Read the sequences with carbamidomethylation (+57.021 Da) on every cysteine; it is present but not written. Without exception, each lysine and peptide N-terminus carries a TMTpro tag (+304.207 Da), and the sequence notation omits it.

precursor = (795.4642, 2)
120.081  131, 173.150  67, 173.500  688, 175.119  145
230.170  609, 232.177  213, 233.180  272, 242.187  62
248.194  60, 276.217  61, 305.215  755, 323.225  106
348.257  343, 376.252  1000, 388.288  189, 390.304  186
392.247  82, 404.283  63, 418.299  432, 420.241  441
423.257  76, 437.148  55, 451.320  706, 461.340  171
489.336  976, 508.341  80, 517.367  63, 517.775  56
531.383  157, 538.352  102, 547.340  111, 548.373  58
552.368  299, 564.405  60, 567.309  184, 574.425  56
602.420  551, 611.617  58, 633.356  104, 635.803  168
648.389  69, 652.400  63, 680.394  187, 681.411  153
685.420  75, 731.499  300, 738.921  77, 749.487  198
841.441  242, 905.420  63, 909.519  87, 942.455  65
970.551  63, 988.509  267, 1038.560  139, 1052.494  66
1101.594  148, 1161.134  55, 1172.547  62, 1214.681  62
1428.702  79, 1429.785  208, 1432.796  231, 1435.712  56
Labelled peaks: 451.320 is y1 +K | 552.368 is y2 +T | 681.411 is y3 +E | 841.441 is y4 +C | 988.509 is y5 +F | 1101.594 is y6 +I | 1214.681 is y7 +I | 376.252 is b1 +A | 489.336 is b2 +I | 602.420 is b3 +I | 749.487 is b4 +F | 909.519 is b5 +C | 1038.560 is b6 +E | 348.257 is a1 | 461.340 is a2 | 574.425 is a3 | 437.148 is internal FCE | 120.081 is immonium F | 305.215 is whole tag
Assignment: AIIFCETK
Estimated probability: 99%
PTMs: only the fixed ones; Chemical formula: C60[13C]14H122N12[15N]4O19S; Monoisotopic mass: 1588.9144 Da; Mass error: -0.3 ppm; Matched intensity: 49%; Bond coverage: 7 of 7; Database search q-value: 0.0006; Measured neutral mass: 1588.914 Da

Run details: The biological material was derived from Rattus norvegicus. The sample: material: whole brain. The proteins were cleaved with trypsin. Setup: Orbitrap Fusion, HCD.